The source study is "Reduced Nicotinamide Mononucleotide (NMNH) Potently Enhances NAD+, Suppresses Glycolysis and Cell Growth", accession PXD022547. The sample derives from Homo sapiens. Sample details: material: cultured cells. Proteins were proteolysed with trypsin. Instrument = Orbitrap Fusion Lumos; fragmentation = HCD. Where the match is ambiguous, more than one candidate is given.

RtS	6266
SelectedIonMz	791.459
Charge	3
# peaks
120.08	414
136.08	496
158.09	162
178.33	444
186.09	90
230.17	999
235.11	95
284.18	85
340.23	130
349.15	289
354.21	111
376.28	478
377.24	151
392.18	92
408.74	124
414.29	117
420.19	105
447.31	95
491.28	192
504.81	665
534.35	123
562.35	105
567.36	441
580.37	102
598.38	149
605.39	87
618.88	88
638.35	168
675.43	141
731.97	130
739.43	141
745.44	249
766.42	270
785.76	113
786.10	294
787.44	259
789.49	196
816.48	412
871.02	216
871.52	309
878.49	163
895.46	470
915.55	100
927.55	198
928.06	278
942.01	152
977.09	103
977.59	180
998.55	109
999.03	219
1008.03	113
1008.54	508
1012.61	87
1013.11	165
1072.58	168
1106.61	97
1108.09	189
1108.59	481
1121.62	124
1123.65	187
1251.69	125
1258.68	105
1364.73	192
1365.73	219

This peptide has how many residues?
Length: 16 residues.

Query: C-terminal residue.
It is lysine (K).

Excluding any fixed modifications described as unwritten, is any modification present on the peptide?
Yes, report a TMT 6/10/11-plex tag on K12 and a TMT 6/10/11-plex tag on K16.

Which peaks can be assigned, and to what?
  376.28 y1
  766.42 y4
  562.35 y5++
  618.88 y6++
  675.43 y7++
  731.97 y8++
  789.49 y9++
  871.02 y10++
  927.55 y11++
  977.09 y12++
  1012.61 y13++
  186.09 b2
  349.15 b3
  420.19 b4
  999.03 b15++
  158.09 a2
  392.18 int. LYD
  120.08 imm F
  136.08 imm Y
  230.17 whole tag
  871.52 y10++ isotope
  928.06 y11++ isotope
  977.59 y12++ isotope
  1013.11 y13++ isotope

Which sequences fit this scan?
NAYAVLYDIILK[+229.1629]NFEK[+229.1629]
Confidence: confident
Close rivals: none

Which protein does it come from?
Proteasome activator complex subunit 1 (PSME1, Q06323), residues 221 to 236.

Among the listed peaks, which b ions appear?
b2, b3, b4 and b15.